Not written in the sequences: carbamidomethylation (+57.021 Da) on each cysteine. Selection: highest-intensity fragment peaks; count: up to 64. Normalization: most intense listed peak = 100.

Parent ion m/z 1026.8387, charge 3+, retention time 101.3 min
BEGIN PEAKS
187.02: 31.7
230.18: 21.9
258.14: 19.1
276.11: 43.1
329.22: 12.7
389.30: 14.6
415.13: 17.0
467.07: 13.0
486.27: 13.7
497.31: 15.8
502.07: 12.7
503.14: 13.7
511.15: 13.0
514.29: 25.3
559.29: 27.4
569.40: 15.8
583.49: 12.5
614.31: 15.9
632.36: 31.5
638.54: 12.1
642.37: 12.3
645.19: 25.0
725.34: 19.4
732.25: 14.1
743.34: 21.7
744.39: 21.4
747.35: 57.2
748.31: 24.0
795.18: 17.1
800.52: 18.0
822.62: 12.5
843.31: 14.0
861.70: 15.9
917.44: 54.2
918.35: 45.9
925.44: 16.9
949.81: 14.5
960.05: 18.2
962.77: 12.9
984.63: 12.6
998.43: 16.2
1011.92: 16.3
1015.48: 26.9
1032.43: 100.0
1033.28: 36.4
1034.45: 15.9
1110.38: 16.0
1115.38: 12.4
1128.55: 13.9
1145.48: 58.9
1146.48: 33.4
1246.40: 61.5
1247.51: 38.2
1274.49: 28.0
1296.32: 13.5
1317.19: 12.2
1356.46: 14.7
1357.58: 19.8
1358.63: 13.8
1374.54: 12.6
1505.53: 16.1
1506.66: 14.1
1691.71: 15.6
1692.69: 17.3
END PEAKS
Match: GQTQVMSVTTLGALGEMQTLDGLDENIEK, 99%
Mods: none; Chemical formula: C128H216N34O49S2; Mass error: +1.5 ppm; Share of listed intensity explained: 57%; Backbone bonds with an ion: 18 of 28; Protein match: Polyribonucleotide nucleotidyltransferase (pnp, D6GRX8); Protein's organism: Filifactor alocis; Precursor neutral mass: 3077.494 Da; Residues whose order the peaks leave open: G1-Q4, V8-A13, G15-E16, E28-K29
Explained peaks: 276.11 [y2 +EK], 389.30 [y3 +I], 503.14 [y4 +N], 632.36 [y5 +E], 747.35 [y6 +D], 917.44 [y8 +GL], 1032.43 [y9 +D], 1145.48 [y10 +L], 1246.40 [y11 +T], 1374.54 [y12 +Q], 1505.53 [y13 +M], 1691.71 [y15 +GE], 415.13 [b4], 514.29 [b5 +V], 645.19 [b6 +M], 732.25 [b7 +S], 1274.49 [b13], 1110.38 [b22²⁺], 614.31 [y5-H2O], 843.31 [y7-NH3], 1357.58 [y12-NH3], 486.27 [y4-NH3 or a5], 1128.55 [b11-H2O or y10-NH3], 748.31 [y6+i], 1033.28 [y9+i], 1247.51 [y11+i], 1358.63 [y12-NH3+i], 1506.66 [y13+i], 1692.69 [y15+i]

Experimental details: Organism of origin: Filifactor alocis. Experimental condition: material: cells; medium: fastidious anaerobe agar; time: 3 days; extract: tryptic digest (PreOmics iST). Proteins were proteolysed with trypsin. Tandem mass spectra were obtained on Orbitrap Fusion by means of HCD fragmentation. Low-resolution MS/MS; allow 0.5 m/z on fragment masses.